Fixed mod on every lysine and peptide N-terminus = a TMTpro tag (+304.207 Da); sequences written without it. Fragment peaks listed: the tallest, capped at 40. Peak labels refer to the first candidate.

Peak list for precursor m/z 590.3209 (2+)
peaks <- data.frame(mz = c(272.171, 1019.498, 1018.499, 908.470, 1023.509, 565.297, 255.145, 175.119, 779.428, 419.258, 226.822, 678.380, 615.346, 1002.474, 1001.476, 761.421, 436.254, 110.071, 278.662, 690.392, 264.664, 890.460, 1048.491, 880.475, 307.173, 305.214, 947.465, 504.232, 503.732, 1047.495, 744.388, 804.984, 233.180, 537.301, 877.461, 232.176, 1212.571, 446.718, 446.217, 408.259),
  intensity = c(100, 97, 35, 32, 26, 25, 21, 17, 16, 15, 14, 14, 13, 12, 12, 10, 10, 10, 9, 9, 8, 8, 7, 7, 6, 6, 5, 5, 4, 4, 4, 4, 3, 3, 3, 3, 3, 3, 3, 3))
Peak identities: 175.12 = y1 +R; 272.17 = y2 +P; 615.35 = y5 +ITE; 744.39 = y6 +E; 436.25 = b1 +M; 565.30 = b2 +E; 678.38 = b3 +I; 779.43 = b4 +T; 908.47 = b5 +E; 255.15 = y2-17; 761.42 = b4-18; 890.46 = b5-18; 408.26 = a1; 537.30 = a2; 880.48 = a5; 305.21 = whole tag
Candidates:
  MEITEPR (99%)
Molecular formula: C44[13C]7H87N11[15N]2O16S
Monoisotopic mass: 1178.6290 Da
Matched intensity: 49%
Stretches of unproven order: none

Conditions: Proteolysis: trypsin. The data come from Orbitrap Fusion Lumos.